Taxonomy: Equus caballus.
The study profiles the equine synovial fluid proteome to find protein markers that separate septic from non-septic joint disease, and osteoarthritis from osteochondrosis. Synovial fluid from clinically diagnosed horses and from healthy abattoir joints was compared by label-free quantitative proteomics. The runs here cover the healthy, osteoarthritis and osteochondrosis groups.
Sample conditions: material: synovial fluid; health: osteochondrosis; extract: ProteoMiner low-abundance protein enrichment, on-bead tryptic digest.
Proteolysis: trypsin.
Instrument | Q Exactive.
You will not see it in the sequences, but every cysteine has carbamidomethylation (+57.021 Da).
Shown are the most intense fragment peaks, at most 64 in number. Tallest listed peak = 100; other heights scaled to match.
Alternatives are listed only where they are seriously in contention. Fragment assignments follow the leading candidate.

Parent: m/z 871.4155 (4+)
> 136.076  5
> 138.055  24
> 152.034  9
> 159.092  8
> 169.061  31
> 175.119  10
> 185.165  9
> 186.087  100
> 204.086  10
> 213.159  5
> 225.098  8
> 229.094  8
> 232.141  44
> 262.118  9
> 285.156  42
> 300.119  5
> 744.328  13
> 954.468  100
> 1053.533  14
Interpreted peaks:
175.119	y1
232.141	y2
744.328	y6
954.468	y8
1053.533	y9
186.087	b2
285.156	b3
169.061	b2-NH3
185.165	int. VL-CO
213.159	int. VL
229.094	int. NN
262.118	int. FN
136.076	immonium Y
159.092	immonium W
Leading candidate: GQVLFNNWDSVFSGHGGQFNTHVPIYSFDGR (confidence 0.60)
Observed mass: 3481.633 Da